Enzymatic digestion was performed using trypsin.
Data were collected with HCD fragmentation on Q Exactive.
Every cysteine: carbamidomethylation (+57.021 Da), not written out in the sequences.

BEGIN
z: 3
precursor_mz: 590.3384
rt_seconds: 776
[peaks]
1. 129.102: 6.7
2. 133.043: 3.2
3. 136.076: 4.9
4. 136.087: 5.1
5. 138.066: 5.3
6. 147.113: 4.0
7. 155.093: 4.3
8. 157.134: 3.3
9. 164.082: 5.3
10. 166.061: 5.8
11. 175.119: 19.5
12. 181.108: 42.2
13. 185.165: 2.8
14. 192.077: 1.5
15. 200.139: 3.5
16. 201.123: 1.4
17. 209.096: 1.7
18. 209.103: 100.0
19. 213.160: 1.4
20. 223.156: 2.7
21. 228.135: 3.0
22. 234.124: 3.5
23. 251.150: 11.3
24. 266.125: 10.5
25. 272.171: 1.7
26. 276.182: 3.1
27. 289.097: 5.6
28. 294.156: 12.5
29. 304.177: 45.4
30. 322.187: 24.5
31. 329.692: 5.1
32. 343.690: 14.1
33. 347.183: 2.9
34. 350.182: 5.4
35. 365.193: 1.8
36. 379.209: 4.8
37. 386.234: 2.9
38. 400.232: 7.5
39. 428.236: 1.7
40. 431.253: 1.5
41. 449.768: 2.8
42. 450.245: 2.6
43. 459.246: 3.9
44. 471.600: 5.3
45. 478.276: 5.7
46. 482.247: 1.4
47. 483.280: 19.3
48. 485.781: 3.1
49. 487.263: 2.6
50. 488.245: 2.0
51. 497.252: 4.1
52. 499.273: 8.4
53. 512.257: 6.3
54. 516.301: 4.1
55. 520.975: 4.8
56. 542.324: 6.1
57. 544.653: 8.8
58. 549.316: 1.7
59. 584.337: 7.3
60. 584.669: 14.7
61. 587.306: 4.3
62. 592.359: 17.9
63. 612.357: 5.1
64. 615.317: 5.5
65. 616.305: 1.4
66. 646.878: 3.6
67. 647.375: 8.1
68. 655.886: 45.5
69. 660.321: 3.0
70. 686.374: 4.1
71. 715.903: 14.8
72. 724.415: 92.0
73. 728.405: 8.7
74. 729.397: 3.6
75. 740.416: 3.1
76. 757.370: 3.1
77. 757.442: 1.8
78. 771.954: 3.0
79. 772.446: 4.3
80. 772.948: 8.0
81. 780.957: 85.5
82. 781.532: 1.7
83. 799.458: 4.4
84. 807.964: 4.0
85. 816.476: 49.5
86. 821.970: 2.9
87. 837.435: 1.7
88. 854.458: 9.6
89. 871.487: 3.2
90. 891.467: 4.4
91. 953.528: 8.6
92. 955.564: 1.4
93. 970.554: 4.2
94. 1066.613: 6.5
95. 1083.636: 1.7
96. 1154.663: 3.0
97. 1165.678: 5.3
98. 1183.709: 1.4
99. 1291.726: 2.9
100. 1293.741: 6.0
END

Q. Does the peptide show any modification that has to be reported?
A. No, there is none to report.

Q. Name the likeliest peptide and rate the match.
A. HAIHQVIVNQLANRR 0.99

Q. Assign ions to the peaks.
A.
175.119  y1
181.108  a2
185.165  internal VI-CO
200.139  internal QV-CO
209.103  b2
213.160  internal VI
223.156  internal IH-CO
228.135  internal QV
251.150  internal IH
266.125  internal HQ
294.156  b5(2+)
304.177  b3-H2O
322.187  b3
343.690  b6(2+)
365.193  internal HQV
379.209  internal IHQ
400.232  b7(2+)
428.236  y3-NH3
431.253  a4
449.768  b8(2+)
450.245  internal AIHQ
459.246  b4
478.276  internal IHQV
483.280  y12(3+)
485.781  y8(2+)
499.273  y4-NH3
516.301  y4
520.975  y13(3+)
542.324  y9(2+)
544.653  y14(3+)
584.337  precursor-H2O(3+)
584.669  precursor-NH3(3+)
587.306  b5
612.357  y5-NH3
647.375  y11-NH3(2+)
655.886  y11(2+)
686.374  b6
715.903  y12-NH3(2+)
724.415  y12(2+)
740.416  y6-NH3
757.442  y6
772.446  y13-NH3(2+)
780.957  y13(2+)
799.458  b7
807.964  y14-NH3(2+)
816.476  y14(2+)
854.458  y7-NH3
871.487  y7
953.528  y8-NH3
970.554  y8
1066.613  y9-NH3
1083.636  y9
1165.678  y10-NH3
1293.741  y11-NH3